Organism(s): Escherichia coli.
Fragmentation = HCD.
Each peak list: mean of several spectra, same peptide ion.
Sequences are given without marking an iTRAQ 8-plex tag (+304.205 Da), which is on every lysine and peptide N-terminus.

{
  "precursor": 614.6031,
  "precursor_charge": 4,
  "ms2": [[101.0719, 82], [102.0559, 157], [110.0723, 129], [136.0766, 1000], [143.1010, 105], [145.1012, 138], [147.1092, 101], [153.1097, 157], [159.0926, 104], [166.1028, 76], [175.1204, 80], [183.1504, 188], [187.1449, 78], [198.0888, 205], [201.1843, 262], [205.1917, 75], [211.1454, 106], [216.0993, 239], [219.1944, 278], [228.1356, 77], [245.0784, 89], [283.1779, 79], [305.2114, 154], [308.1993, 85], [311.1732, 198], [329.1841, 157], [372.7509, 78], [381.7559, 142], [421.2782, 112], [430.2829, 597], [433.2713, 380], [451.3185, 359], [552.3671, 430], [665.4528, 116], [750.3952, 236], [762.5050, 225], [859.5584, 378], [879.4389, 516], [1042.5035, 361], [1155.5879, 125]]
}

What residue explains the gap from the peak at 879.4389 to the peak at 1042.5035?
A residue mass of 163.0633, that of tyrosine (Y), matches the observed gap of 163.0646.

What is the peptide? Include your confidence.
QTTDEYINTILPPLTK
How sure: 99%

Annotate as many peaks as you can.
imm. Q (101.0719), imm. E (102.0559), imm. Y (136.0766), internal LP-CO (183.1504), internal NT-H2O (198.0888), internal LP (211.1454), internal NT (216.0993), internal IN (228.1356), internal DE (245.0784), cleaved tag (305.2114), internal LPP (308.1993), internal INT-H2O (311.1732), internal INT (329.1841), y(4)-H2O 2+ (372.7509), y(4) 2+ (381.7559), y(5)-H2O 2+ (421.2782), y(5) 2+ (430.2829), b(1) (433.2713), y(1) (451.3185), y(2) (552.3671), y(3) (665.4528), b(4) (750.3952), y(4) (762.5050), y(5) (859.5584), b(5) (879.4389), b(6) (1042.5035), b(7) (1155.5879)

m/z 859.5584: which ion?
The peak at m/z 859.5584 comes from y(5), that is, the last 5 residues (PPLTK), charge 1+.

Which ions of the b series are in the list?
b1, b4, b5, b6 and b7.

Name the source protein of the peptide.
Inducible lysine decarboxylase (cadA, P0A9H3), residues 119 to 134.

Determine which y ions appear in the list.
y1, y2, y3, y4 and y5.